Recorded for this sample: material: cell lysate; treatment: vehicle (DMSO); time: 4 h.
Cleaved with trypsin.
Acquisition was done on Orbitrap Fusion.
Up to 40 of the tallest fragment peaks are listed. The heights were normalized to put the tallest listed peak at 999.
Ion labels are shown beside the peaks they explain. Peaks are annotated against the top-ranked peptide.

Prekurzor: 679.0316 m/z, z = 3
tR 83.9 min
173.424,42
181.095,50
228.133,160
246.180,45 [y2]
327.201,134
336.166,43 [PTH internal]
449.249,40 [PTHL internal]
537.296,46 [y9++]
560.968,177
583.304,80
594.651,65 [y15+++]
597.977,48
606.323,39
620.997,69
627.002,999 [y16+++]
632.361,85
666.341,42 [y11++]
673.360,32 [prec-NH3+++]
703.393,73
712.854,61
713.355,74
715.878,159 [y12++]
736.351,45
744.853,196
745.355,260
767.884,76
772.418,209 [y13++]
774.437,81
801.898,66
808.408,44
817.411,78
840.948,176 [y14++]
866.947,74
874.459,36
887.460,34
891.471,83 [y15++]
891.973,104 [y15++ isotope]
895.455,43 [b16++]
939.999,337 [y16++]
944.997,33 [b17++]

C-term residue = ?
K, that is, lysine.

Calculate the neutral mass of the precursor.
Mass (neutral) 2034.073 Da, computed as (m/z − 1.00728) × 3.

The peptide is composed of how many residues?
The peptide is 18 residues long.

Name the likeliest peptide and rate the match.
GVPTHLVEELNDRETVVK (99%)